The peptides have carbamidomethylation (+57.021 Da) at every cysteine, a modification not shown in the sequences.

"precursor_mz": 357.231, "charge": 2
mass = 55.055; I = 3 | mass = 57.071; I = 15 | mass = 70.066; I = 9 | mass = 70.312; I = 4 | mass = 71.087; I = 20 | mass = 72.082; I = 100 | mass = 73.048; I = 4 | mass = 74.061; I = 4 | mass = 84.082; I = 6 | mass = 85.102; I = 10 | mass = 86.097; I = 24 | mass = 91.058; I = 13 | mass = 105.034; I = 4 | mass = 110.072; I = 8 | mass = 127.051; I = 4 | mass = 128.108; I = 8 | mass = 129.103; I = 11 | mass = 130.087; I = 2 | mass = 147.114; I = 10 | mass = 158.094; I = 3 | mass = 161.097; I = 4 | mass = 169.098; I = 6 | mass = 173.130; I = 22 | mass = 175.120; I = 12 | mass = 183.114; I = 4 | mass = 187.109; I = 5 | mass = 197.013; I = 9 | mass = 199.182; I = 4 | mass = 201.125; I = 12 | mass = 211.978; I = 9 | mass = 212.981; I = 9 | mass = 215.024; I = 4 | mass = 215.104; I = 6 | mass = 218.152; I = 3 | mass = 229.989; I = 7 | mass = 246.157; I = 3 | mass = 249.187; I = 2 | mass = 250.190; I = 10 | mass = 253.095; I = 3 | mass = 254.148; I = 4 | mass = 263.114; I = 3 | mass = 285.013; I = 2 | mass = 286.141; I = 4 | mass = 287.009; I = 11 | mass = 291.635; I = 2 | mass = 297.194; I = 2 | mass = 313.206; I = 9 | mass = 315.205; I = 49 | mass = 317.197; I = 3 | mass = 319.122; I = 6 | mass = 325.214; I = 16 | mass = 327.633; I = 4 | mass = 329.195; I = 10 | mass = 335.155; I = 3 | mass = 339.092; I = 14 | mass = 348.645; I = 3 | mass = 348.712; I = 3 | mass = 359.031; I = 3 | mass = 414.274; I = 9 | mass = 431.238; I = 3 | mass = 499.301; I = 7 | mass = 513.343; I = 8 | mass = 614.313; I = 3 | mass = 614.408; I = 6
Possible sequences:
- VTVVPAK (99%)
PTMs: none; Measured neutral mass: 712.447 Da
Peak annotations:
mass = 55.055; I = 3; id = unknown | mass = 57.071; I = 15; id = unknown | mass = 70.066; I = 9; id = immonium P | mass = 70.312; I = 4; id = unknown | mass = 71.087; I = 20; id = unknown | mass = 72.082; I = 100; id = immonium V | mass = 73.048; I = 4; id = unknown | mass = 74.061; I = 4; id = immonium T | mass = 84.082; I = 6; id = immonium K-17 | mass = 85.102; I = 10; id = unknown | mass = 86.097; I = 24; id = unknown | mass = 91.058; I = 13; id = unknown | mass = 105.034; I = 4; id = unknown | mass = 110.072; I = 8; id = unknown | mass = 127.051; I = 4; id = unknown | mass = 128.108; I = 8; id = unknown | mass = 129.103; I = 11; id = y1-18 | mass = 130.087; I = 2; id = y1-17 | mass = 147.114; I = 10; id = y1 | mass = 158.094; I = 3; id = unknown | mass = 161.097; I = 4; id = unknown | mass = 169.098; I = 6; id = unknown | mass = 173.130; I = 22; id = a2 | mass = 175.120; I = 12; id = unknown | mass = 183.114; I = 4; id = b2-18 | mass = 187.109; I = 5; id = unknown | mass = 197.013; I = 9; id = unknown | mass = 199.182; I = 4; id = unknown | mass = 201.125; I = 12; id = b2 | mass = 211.978; I = 9; id = unknown | mass = 212.981; I = 9; id = unknown | mass = 215.024; I = 4; id = unknown | mass = 215.104; I = 6; id = unknown | mass = 218.152; I = 3; id = y2 | mass = 229.989; I = 7; id = unknown | mass = 246.157; I = 3; id = unknown | mass = 249.187; I = 2; id = unknown | mass = 250.190; I = 10; id = unknown | mass = 253.095; I = 3; id = unknown | mass = 254.148; I = 4; id = unknown | mass = 263.114; I = 3; id = unknown | mass = 285.013; I = 2; id = unknown | mass = 286.141; I = 4; id = unknown | mass = 287.009; I = 11; id = unknown | mass = 291.635; I = 2; id = unknown | mass = 297.194; I = 2; id = y3-18 | mass = 313.206; I = 9; id = unknown | mass = 315.205; I = 49; id = y3 | mass = 317.197; I = 3; id = unknown | mass = 319.122; I = 6; id = unknown | mass = 325.214; I = 16; id = unknown | mass = 327.633; I = 4; id = unknown | mass = 329.195; I = 10; id = unknown | mass = 335.155; I = 3; id = unknown | mass = 339.092; I = 14; id = unknown | mass = 348.645; I = 3; id = unknown | mass = 348.712; I = 3; id = unknown | mass = 359.031; I = 3; id = unknown | mass = 414.274; I = 9; id = y4 | mass = 431.238; I = 3; id = unknown | mass = 499.301; I = 7; id = unknown | mass = 513.343; I = 8; id = y5 | mass = 614.313; I = 3; id = unknown | mass = 614.408; I = 6; id = unknown

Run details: Proteins were cut into peptides with trypsin. Instrument | Q Exactive.